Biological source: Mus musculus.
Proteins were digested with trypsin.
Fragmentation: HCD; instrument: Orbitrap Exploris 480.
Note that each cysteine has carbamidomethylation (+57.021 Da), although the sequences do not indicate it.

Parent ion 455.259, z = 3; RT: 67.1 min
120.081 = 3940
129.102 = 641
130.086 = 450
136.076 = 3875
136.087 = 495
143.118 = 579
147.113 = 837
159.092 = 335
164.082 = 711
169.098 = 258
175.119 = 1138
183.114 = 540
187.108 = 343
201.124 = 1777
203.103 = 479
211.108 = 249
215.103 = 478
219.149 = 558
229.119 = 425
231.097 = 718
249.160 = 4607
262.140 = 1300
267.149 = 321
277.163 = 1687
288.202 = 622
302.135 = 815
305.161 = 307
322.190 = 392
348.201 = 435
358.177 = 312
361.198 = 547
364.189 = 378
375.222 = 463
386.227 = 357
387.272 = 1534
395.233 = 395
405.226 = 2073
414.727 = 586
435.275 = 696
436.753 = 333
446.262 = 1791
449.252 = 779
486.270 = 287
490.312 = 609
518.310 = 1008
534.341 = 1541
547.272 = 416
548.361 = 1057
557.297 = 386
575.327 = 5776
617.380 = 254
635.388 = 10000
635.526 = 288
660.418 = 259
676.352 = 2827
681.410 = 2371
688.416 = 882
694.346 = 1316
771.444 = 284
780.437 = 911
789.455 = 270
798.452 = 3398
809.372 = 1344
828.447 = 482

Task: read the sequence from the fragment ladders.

The precursor ion at m/z 455.259 carries charge 3+, so its neutral mass is 1362.755 Da.

y series, C-terminal end first, starting from the mass of water plus a proton (19.018):
y1 147.113: +128.095 = K
y2 262.140: +115.027 = D
y3 375.222: +113.082 = L/I
y4 446.262: +71.040 = A
y6 676.352: +230.090 = a gap consistent with E + T, or M + V
Delta (MH+ - last y): 687.41 = a stretch of undetermined residues

b series, reading in from the N-terminus, initial value a proton (1.007):
b1 164.082: +163.075 = possibly Y
b2 277.163: +113.081 = L/I
b3 348.201: +71.038 = A
b4 405.226: +57.025 = G
b5 518.310: +113.084 = L/I
b6 575.327: +57.017 = G
b7 688.416: +113.089 = L/I
b8 789.455: +101.039 = T

The complement of y 446.262 lies 129.05 from b 789.455: E

What the steps support is <163.075>LAGLGLTEALDK; they leave the rest open. L is written for L/I.

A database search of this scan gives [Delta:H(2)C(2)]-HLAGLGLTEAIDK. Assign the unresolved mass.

163.075 Da is [Delta:H(2)C(2)]-H, whose residues add up to 163.075.
Calculated mass 1362.751 Da; observed 1362.755 Da.

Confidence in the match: 0.85
Matched peaks: 129.102 = y(1)-H2O, 130.086 = y(1)-NH3, 136.087 = a(1), 147.113 = y(1), 164.082 = b(1), 262.140 = y(2), 277.163 = b(2), 302.135 = internal-TEA, 348.201 = b(3), 375.222 = y(3), 386.227 = b(8)-H2O++, 395.233 = b(8)++, 405.226 = b(4), 414.727 = y(8)-H2O++, 446.262 = y(4), 449.252 = prec-H2O+++, 486.270 = b(10)-H2O++, 490.312 = a(5), 518.310 = b(5), 557.297 = y(5)-H2O, 575.327 = b(6), 660.418 = a(7), 676.352 = y(6), 688.416 = b(7), 771.444 = b(8)-H2O, 789.455 = b(8), 828.447 = y(8)-H2O